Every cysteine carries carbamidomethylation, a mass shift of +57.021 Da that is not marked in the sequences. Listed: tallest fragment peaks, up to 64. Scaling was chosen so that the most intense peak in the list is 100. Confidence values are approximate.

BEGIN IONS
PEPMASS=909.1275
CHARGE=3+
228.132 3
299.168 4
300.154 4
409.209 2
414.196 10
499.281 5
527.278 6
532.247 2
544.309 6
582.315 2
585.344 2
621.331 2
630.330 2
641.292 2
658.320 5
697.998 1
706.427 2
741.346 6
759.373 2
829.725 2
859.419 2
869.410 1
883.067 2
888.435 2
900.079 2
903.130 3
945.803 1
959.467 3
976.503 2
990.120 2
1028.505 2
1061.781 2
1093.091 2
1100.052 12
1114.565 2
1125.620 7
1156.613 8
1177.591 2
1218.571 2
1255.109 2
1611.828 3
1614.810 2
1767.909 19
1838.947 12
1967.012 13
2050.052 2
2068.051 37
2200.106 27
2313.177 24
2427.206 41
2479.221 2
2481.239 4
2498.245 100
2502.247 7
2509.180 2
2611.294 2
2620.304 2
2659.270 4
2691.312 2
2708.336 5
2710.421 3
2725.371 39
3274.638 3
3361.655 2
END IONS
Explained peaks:
m/z 544.309: y5
m/z 1125.620: y10
m/z 1611.828: y14
m/z 1767.909: y16
m/z 1838.947: y17
m/z 1967.012: y18
m/z 2068.051: y19
m/z 1100.052: y20²⁺
m/z 1156.613: y21²⁺
m/z 2427.206: y22
m/z 2498.245: y23
m/z 2611.294: y24
m/z 228.132: b2
m/z 299.168: b3
m/z 414.196: b4
m/z 527.278: b5
m/z 658.320: b6
m/z 759.373: b7
m/z 1114.565: b11
m/z 2050.052: y19-H2O
m/z 2481.239: y23-NH3
m/z 641.292: b6-NH3
m/z 741.346: b7-H2O
m/z 869.410: b8-H2O
m/z 630.330: a6
m/z 903.130: precursor-H2O³⁺
m/z 2725.371: precursor
m/z 300.154: int(IAD)
Interpretation: NIADLMTQAGVEELDPENKIPTAQK
Conf.: 99%
Mods: none | Calculated mass: 2724.3640 Da | Precursor error: -1.2 ppm | Explained intensity: 73% | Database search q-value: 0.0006 | From protein: Heat shock factor-binding protein 1 (Hsbp1, Q9CQZ1) | Residues: 51-75 | Taxon: Mus musculus | Neutral mass: 2724.361 Da | Residues the ladder does not order: G10-V11, E12-D15, P16-I20, P21-K25

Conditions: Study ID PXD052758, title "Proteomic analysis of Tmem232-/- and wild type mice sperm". Organism: Mus musculus. Sample conditions: material: sperm from caudal epididymis; time: 8 weeks old; multiplexed genotypes: Tmem232 knockout and wild type. Protease: trypsin. Data acquired on timsTOF Pro. Fragment m/z values are singly charged equivalents where a charge could be assigned, and as recorded otherwise.